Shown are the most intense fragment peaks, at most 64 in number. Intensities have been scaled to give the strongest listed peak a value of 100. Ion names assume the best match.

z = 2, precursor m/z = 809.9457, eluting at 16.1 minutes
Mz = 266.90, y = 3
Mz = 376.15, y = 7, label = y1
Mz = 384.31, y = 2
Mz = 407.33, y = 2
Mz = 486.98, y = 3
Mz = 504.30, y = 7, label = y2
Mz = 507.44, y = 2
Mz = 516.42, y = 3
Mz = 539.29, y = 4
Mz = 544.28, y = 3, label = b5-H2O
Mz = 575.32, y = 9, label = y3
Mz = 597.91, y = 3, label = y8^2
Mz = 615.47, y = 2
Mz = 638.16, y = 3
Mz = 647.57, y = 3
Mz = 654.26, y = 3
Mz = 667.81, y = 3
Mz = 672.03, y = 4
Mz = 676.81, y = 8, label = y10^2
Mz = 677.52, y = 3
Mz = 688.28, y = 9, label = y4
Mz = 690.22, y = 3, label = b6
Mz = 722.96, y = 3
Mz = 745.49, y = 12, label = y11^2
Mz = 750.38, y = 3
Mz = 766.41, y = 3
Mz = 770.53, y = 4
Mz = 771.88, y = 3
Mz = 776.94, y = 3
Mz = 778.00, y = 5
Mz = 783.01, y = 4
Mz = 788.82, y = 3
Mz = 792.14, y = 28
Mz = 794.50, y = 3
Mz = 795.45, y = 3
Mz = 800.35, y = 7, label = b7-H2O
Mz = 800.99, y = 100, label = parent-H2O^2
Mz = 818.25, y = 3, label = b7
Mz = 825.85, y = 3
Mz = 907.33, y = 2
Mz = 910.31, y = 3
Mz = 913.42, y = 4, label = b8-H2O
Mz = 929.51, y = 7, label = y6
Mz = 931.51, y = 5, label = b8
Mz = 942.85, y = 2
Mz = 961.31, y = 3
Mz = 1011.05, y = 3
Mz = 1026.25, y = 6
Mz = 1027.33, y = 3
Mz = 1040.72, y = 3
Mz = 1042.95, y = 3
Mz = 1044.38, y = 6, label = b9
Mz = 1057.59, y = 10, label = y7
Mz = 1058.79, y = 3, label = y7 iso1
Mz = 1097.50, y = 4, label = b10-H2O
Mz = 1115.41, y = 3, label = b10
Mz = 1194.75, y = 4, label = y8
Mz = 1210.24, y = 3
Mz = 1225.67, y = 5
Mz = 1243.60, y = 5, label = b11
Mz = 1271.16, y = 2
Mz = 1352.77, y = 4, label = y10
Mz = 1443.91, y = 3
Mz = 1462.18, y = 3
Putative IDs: {"EHGTHQQLLAQK[TMT6plex]": "99%"}
Modifications: a TMT 6/10/11-plex tag on K12 | Molecular formula: C67[13C]4H116N21[15N]O21 | Matched intensity: 61% | Bond coverage: 10 of 11 | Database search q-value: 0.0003 | Precursor neutral mass: 1617.877 Da | Stretches of unproven order: G3-T4

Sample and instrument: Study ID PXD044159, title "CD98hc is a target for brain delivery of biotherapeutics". The biological source of the sample is Homo sapiens. The study engineers an Fc-based transport vehicle binding CD98hc (SLC3A2) to carry antibodies across the blood-brain barrier, and characterises its kinetics and biodistribution in knock-in mice and cynomolgus monkeys. These runs are TMT-multiplexed proteomics of isolated brain vessels (capillaries), likely used to profile membrane transporter targets such as CD98hc at the blood-brain barrier. The runs are two TMT sets, each split into 8 high-pH fractions. Enzymatic digestion was performed using trypsin. The instrument in this experiment was Orbitrap Fusion; ions were fragmented by CID. Fragments were measured at unit resolution, so match them within 0.5 m/z.